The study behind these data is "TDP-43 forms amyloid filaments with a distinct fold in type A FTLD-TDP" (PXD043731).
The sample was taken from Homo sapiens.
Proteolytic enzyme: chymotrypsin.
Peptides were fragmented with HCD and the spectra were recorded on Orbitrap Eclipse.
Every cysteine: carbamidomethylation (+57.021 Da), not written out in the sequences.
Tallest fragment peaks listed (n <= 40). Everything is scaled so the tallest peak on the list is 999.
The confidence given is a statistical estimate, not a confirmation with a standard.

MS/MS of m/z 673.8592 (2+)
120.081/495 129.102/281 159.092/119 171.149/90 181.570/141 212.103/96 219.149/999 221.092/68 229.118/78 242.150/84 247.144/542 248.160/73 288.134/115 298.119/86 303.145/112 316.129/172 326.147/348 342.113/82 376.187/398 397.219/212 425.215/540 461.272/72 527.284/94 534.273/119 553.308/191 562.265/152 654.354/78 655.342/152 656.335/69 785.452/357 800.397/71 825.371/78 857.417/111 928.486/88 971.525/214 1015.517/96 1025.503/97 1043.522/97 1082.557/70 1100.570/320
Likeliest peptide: FVEWIPNNVKT (firm, 99%)
Mods: none; Calculated monoisotopic mass: 1345.7030 Da; Error: +0.6 ppm; Share of listed intensity explained: 76%; Cleavages seen: 5 of 10; Residues whose order the peaks leave open: F1-V2, I5-N7, N8-V9, K10-T11
Fragment ions:
imm F 120.081
imm W 159.092
int PN 212.103
a2 219.149
int VE 229.118
b2 247.144
y2 248.160
int EW-28 288.134
int EW-18 298.119
int EW 316.129
int PNN 326.147
b3 376.187
int PNNV 425.215
y4 461.272
a4 534.273
int PNNVK 553.308
b4 562.265
y6-18 654.354
y6-17 655.342
y7 785.452
y8 971.525
y9-18 1082.557
y9 1100.570